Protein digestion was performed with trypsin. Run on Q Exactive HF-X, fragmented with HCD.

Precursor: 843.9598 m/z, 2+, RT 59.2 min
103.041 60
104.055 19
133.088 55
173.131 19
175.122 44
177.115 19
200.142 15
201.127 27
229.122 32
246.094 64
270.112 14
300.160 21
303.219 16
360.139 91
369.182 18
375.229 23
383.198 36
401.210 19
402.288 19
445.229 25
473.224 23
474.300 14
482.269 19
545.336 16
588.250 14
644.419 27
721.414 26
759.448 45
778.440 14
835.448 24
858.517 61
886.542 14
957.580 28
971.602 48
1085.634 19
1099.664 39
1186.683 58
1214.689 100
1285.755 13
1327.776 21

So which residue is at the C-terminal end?
Arginine, written R.

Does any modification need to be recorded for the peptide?
No.

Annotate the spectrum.
175.122,y(1) +R
303.219,y(2) +K
402.288,y(3) +V
644.419,y(5) +EI
759.448,y(6) +D
858.517,y(7) +V
971.602,y(8) +L
1099.664,y(9) +Q
1214.689,y(10) +D
1327.776,y(11) +I
721.414,y(12)++ +N
778.440,y(13)++ +N
246.094,b(2) +MN
360.139,b(3) +N
473.224,b(4) +I
588.250,b(5) +D
445.229,a(4)
835.448,parent-NH3++
201.127,internal ID-CO
229.122,internal ID
104.055,imm M

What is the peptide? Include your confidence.
MNNIDQLVDEIVKR [confident, 99%]

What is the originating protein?
Phosphate propanoyltransferase (BTBSAS_20037, A0A1D2KHY3, Brochothrix thermosphacta), residues 1 to 14.